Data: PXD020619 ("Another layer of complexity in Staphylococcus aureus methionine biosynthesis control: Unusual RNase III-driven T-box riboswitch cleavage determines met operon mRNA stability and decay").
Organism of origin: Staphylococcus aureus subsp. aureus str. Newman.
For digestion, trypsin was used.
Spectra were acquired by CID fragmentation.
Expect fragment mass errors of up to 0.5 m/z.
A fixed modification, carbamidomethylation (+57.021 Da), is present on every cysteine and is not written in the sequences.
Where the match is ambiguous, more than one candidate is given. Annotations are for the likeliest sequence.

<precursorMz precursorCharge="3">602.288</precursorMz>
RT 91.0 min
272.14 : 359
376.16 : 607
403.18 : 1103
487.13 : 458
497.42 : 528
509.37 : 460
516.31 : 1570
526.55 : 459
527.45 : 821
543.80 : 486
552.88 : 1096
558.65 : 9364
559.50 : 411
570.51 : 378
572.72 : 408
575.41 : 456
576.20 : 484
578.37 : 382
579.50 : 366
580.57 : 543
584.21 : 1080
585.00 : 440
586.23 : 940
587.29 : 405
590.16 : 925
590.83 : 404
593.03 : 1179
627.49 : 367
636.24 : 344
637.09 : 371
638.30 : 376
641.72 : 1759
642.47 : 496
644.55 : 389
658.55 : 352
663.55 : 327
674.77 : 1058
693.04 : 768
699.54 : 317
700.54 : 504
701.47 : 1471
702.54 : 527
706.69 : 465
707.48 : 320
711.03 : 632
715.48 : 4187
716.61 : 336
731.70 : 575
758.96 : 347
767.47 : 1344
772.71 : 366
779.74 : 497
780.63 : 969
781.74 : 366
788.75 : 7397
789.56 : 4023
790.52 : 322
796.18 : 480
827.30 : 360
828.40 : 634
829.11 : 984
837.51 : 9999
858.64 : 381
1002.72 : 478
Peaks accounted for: 272.14 y2 +SR[+10.0083]; 403.18 y3 +M; 516.31 y4 +L; 701.47 y6 +GQ; 584.21 y10^2; 641.72 y11^2 +D; 715.48 y12^2 +F; 788.75 y13^2 +F; 837.51 y14^2 +P; 558.65 y14^3; 376.16 b3 +MPF; 638.30 b5 +FD; 509.37 b8^2 +K[+8.0142]NE; 552.88 b9^2 +S; 767.47 b13^2; 702.54 y6 M+1
Peptide: MPFFDK[+8.0142]NESGQLMSR[+10.0083]
How sure: 99%
Other contenders: -
Mods: a heavy SILAC label on K6 and a heavy SILAC label on R15; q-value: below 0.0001; From protein: ABC transporter ATP-binding protein (NWMN_0613, A0A0H3KEV4); Protein's organism: Staphylococcus aureus; Order not fixed by the main ion series: K6-E8, G10-Q11, S14-R15